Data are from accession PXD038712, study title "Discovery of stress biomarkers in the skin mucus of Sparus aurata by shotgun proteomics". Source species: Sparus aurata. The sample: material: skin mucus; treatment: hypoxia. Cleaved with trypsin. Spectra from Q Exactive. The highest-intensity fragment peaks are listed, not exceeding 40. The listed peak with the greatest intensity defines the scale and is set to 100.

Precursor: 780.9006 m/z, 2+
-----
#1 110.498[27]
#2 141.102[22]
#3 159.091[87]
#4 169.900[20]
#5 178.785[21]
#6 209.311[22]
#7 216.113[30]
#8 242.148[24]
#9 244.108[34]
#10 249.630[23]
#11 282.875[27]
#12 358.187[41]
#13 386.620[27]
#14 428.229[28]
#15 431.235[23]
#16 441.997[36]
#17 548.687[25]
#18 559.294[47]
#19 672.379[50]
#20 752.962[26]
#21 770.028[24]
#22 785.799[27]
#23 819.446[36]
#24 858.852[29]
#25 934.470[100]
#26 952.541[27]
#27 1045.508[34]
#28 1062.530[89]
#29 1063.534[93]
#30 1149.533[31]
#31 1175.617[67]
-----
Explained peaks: 934.470 (y7) | 1063.534 (y8 M+1) | 1062.530 (y8) | 159.091 (immonium W) | 1175.617 (y9) | 672.379 (y5) | 559.294 (y4) | 819.446 (y6) | 244.108 (internal-GW) | 1045.508 (y8-NH3) | 216.113 (internal-GW-CO) | 428.229 (internal-WLQ) | 242.148 (internal-LQ) | 431.235 (y3)
Plausible peptides:
* AAGWLQDFLQQQR [firm]
Modifications: none
Calculated monoisotopic mass: 1559.7845 Da
Error: +1.4 ppm
Share of listed intensity explained: 62%
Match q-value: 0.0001
Source protein: Deoxyribodipyrimidine photo-lyase (cpdp, A0A671ULS9)
Location: 71-83
Observed mass: 1559.787 Da
Residues whose order the peaks leave open: A1-W4, Q11-R13